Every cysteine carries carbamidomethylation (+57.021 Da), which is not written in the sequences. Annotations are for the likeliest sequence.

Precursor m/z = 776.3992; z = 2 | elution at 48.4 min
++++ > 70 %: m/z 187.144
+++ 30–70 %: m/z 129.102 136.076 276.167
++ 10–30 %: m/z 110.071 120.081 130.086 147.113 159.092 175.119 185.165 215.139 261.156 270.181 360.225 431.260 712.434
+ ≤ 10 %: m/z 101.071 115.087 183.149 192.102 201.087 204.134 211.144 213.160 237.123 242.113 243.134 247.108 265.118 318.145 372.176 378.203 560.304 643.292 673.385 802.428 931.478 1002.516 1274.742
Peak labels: y1 +K = 147.11; y2 +G = 204.13; y3 +G = 261.16; y4 +V = 360.23; y5 +A = 431.26; y6 +E = 560.30; y7 +I = 673.39; y8 +E = 802.43; y9 +E = 931.48; y10 +A = 1002.52; b2 +TI = 215.14; b3 +Y = 378.20; y1-H2O = 129.10; y1-NH3 = 130.09; a2 = 187.14; AE internal = 201.09; YT-CO internal = 237.12; EI internal = 243.13; YT-H2O internal = 247.11; YT internal = 265.12; EEI internal = 372.18; Imm-Y = 136.08
Interpretation: TIYTAAEEIEAVGGK
ID confidence: very strong
Mods: none
Source protein: Hydroxysteroid dehydrogenase-like protein 2 (HSDL2, Q6YN16)
Protein positions: 53-67
Species: Homo sapiens
Measured neutral mass: 1550.784 Da

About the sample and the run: Sample from Homo sapiens. Fragmentation was carried out by HCD.